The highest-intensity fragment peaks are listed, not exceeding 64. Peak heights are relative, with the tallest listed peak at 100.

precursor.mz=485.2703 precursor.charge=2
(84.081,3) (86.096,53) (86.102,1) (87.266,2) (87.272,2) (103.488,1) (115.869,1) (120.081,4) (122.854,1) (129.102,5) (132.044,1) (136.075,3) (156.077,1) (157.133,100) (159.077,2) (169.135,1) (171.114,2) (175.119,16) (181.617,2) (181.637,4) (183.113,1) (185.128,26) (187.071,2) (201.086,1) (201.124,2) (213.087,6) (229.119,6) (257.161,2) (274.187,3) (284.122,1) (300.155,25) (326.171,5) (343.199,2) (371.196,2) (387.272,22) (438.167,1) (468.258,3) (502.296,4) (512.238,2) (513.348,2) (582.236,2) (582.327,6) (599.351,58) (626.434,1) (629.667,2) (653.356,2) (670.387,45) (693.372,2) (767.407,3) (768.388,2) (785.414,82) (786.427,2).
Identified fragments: y1 175.119, y2 274.187, y3 387.272, y4 502.296, y5 599.351, y6 670.387, y7 785.414, b2 185.128, b3 300.155, b4 371.196, y2-17 257.161, y5-17 582.327, y6-17 653.356, y7-18 767.407, y7-17 768.388, a2 157.133, a4 343.199, internal DA-28 159.077, internal DA 187.071, internal ID-28 201.124, internal PD 213.087, internal ID 229.119, internal DAP 284.122, internal PDI 326.171, L/I immonium 86.096
Sequences that fit: {"AIDAPDIVR": "99%"}
Precursor mass error: -3.1 ppm; Observed mass: 968.526 Da; Cleavage: one end was not made by the enzyme

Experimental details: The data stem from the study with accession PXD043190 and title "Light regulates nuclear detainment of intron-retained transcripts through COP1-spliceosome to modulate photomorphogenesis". Organism of origin: Arabidopsis thaliana. Recorded for this sample: genotype: DCS2 overexpression (YFP tag); treatment: immunoprecipitation bait DCS2 (YFP tag). Peptides were generated by digestion with trypsin. The fragmentation method was HCD, and the measurements were made on Orbitrap Fusion.